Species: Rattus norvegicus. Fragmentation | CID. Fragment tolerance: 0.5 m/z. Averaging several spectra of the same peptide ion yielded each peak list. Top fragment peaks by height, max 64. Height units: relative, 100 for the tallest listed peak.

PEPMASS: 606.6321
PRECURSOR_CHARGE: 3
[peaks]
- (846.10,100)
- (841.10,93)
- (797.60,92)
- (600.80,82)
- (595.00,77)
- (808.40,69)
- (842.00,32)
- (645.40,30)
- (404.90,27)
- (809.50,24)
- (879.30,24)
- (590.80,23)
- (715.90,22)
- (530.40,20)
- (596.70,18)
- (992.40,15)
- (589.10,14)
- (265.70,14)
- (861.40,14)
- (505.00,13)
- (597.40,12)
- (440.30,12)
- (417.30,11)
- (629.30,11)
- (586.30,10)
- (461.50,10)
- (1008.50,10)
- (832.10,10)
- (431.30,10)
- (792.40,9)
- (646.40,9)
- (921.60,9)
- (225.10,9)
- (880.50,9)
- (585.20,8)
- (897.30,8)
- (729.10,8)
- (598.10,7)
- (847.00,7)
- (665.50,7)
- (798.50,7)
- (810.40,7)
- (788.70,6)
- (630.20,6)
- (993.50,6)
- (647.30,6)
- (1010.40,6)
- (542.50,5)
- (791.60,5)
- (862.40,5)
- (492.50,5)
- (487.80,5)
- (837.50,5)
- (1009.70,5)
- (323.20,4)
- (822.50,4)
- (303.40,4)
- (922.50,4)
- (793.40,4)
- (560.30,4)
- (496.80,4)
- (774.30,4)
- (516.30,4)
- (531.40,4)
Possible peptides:
#1 HSYTASYSIYDLNKR: high, 99%
Modified residues: none
Formula: C81H120N22O26
Bonds covered: 14 of 14
Order not shown by the fragments: none
Peaks accounted for: 841.10 y14²⁺, 797.60 y13²⁺, 600.80 prec-H2O³⁺, 808.40 y6, 645.40 y5, 404.90 y6²⁺, 809.50 y6+i, 879.30 b8-H2O, 715.90 y12²⁺, 530.40 y4, 992.40 b9-H2O, 265.70 y4²⁺, 505.00 y8²⁺, 440.30 b8-H2O²⁺, 417.30 y3, 629.30 b6-H2O, 586.30 y9²⁺, 461.50 y7²⁺, 1008.50 y8, 832.10 y14-H2O²⁺, 792.40 b7-H2O, 646.40 y5+i, 921.60 y7, 225.10 b2, 897.30 b8, 665.50 y11²⁺, 993.50 b9-H2O+i, 1010.40 b9, 323.20 y5²⁺, 822.50 b14²⁺, 303.40 y2, 922.50 y7+i, 793.40 b7-H2O+i, 560.30 b5, 531.40 y4+i